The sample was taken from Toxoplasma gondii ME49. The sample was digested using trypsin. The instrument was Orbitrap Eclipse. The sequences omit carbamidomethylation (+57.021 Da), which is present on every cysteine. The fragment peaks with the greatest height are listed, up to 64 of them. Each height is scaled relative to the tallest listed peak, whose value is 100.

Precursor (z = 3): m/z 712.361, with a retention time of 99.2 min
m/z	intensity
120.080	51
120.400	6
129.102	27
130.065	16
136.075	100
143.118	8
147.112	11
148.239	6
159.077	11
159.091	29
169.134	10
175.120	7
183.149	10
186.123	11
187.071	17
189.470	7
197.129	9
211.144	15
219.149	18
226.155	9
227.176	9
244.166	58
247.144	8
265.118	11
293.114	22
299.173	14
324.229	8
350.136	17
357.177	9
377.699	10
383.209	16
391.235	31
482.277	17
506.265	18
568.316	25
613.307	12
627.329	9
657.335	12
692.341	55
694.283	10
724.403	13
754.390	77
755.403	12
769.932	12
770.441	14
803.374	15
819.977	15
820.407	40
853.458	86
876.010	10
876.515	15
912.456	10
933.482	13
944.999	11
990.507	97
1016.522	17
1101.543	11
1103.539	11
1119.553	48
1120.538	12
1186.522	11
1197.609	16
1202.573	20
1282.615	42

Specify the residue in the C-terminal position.
K, that is, lysine.

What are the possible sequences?
1. DAGKPVWVYEGLQWDFPK 0.99

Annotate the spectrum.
{"136.08": "Y immonium", "990.51": "y8", "853.46": "b8", "754.39": "b7", "244.17": "y2", "692.34": "y5", "120.08": "F immonium", "1119.55": "y9", "1282.62": "y10", "820.41": "y6", "391.24": "y3", "159.09": "W immonium", "129.10": "y1-H2O", "568.32": "b6", "293.11": "internal-YE", "506.27": "y4", "350.14": "internal-YEG", "1016.52": "b9", "482.28": "internal-PVWV", "187.07": "b2", "383.21": "internal-PVW", "803.37": "y6-NH3", "299.17": "internal-GLQ", "933.48": "y7", "147.11": "y1", "159.08": "a2", "1101.54": "y9-H2O", "186.12": "internal-GK", "265.12": "internal-YE-CO", "377.70": "b7++", "169.13": "internal-PV-CO", "226.16": "y2-H2O", "197.13": "internal-PV"}

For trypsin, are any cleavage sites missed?
None present.

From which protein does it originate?
Uncharacterized protein (TGME49_224000, S8GEQ4), residues 647 to 664.